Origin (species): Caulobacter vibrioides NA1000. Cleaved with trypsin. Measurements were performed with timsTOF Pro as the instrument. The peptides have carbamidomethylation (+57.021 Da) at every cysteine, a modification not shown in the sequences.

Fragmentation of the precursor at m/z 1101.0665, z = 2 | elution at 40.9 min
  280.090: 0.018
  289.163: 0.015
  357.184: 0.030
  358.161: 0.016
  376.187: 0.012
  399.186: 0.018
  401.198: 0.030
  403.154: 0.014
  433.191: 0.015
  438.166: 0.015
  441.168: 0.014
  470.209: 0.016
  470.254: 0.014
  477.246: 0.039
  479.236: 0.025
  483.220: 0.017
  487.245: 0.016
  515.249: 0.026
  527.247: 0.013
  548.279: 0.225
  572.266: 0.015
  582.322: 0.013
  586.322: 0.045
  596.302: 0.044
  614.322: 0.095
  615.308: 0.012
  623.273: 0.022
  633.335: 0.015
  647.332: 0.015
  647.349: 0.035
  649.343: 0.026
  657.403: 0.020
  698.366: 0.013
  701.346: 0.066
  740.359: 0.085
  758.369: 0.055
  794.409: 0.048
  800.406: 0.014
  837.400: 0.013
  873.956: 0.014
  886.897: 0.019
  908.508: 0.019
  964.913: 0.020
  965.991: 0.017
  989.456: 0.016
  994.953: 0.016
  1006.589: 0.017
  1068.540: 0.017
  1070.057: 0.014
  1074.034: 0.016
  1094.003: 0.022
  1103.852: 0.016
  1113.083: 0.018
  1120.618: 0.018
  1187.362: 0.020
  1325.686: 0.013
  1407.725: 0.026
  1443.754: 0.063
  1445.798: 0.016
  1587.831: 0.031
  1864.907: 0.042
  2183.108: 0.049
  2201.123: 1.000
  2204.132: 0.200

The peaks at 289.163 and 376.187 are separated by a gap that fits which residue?
The separation is 87.024, consistent with serine (S) at residue mass 87.032.

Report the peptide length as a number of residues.
Residues: 22.

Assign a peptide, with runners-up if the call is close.
SALEGGVSGPPENVLFVATSNR
Conf.: 0.99
Alternative assignments: nothing close

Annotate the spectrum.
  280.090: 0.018 ?
  289.163: 0.015 y2
  357.184: 0.030 ?
  358.161: 0.016 ?
  376.187: 0.012 y3
  399.186: 0.018 ?
  401.198: 0.030 b4
  403.154: 0.014 ?
  433.191: 0.015 ?
  438.166: 0.015 ?
  441.168: 0.014 ?
  470.209: 0.016 ?
  470.254: 0.014 ?
  477.246: 0.039 y4
  479.236: 0.025 ?
  483.220: 0.017 ?
  487.245: 0.016 ?
  515.249: 0.026 b6
  527.247: 0.013 ?
  548.279: 0.225 y5
  572.266: 0.015 ?
  582.322: 0.013 ?
  586.322: 0.045 a7
  596.302: 0.044 b7-18
  614.322: 0.095 b7
  615.308: 0.012 ?
  623.273: 0.022 ?
  633.335: 0.015 ?
  647.332: 0.015 ?
  647.349: 0.035 y6
  649.343: 0.026 ?
  657.403: 0.020 ?
  698.366: 0.013 ?
  701.346: 0.066 b8
  740.359: 0.085 b9-18
  758.369: 0.055 b9
  794.409: 0.048 y7
  800.406: 0.014 ?
  837.400: 0.013 b10-18
  873.956: 0.014 ?
  886.897: 0.019 ?
  908.508: 0.019 ?
  964.913: 0.020 ?
  965.991: 0.017 ?
  989.456: 0.016 ?
  994.953: 0.016 ?
  1006.589: 0.017 ?
  1068.540: 0.017 ?
  1070.057: 0.014 ?
  1074.034: 0.016 ?
  1094.003: 0.022 ?
  1103.852: 0.016 ?
  1113.083: 0.018 ?
  1120.618: 0.018 y10
  1187.362: 0.020 ?
  1325.686: 0.013 ?
  1407.725: 0.026 b15
  1443.754: 0.063 y13
  1445.798: 0.016 ?
  1587.831: 0.031 y15
  1864.907: 0.042 ?
  2183.108: 0.049 ?
  2201.123: 1.000 precursor
  2204.132: 0.200 ?

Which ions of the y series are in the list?
y2, y3, y4, y5, y6, y7, y10, y13 and y15.